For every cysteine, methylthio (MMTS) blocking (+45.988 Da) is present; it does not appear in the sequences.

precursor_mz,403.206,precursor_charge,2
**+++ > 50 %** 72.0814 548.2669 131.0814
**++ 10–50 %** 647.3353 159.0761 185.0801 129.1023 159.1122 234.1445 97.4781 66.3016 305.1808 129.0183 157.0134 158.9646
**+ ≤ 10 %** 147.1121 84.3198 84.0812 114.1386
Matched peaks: imm V = 72.0814, y5 = 548.2669, a2 = 131.0814, y6 = 647.3353, b2 = 159.0761, y1-H2O = 129.1023, y2 = 234.1445, y3 = 305.1808, y1 = 147.1121, imm K-NH3 = 84.0812
Likeliest peptide: ASVNEASK (99%)
PTMs: none
Chemical formula: C32H56N10O14
Monoisotopic mass: 804.3977 Da
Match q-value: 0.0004
From protein: Protein YOP1 (YOP1, Q12402)
Protein positions: 166-173
Protein's organism: Saccharomyces cerevisiae
Observed mass: 804.397 Da
Residues the ladder does not order: A1-S2, N4-E5

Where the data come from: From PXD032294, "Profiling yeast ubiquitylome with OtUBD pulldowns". Taxon: Saccharomyces cerevisiae. Recorded for this sample: material: whole cell lysate, affinity pulldown eluate; medium: YPD; time: mid-exponential phase. The peptides come from proteins digested with trypsin. For these measurements the instrument was Q Exactive.